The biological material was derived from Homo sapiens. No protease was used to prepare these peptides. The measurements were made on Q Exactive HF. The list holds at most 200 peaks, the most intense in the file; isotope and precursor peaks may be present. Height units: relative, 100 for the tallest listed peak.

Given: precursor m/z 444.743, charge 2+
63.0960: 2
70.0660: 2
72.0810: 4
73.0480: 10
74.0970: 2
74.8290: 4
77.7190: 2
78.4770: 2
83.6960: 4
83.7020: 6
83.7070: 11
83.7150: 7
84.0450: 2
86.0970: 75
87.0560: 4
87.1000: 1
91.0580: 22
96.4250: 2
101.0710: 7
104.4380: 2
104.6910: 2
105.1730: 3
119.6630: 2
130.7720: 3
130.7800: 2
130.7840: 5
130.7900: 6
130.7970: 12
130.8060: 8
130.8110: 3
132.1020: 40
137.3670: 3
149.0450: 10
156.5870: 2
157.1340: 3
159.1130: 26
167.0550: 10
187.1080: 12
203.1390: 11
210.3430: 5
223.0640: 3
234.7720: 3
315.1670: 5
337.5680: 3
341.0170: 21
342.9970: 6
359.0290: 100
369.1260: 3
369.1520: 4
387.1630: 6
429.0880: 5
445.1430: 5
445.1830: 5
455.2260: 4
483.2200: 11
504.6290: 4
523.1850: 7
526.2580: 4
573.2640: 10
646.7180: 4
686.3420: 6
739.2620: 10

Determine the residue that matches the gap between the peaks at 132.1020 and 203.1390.
Between the peaks lies a gap of 71.0370, matching alanine (A), for which the residue mass is 71.0371.

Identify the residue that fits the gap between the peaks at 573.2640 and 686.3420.
Observed difference: 113.0780. Matching residue: leucine or isoleucine (L/I). Residue mass: 113.0841.

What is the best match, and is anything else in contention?
- SVQSGNLAL 0.95

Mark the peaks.
Imm-V 72.0810, Imm-Q-17 84.0450, Imm-L/I 86.0970, Imm-N 87.0560, Imm-L/I M+1 87.1000, Imm-Q 101.0710, y1 132.1020, a2 159.1130, b2 187.1080, y2 203.1390, b3 315.1670, internal-QSGN 387.1630, b6 573.2640, b7 686.3420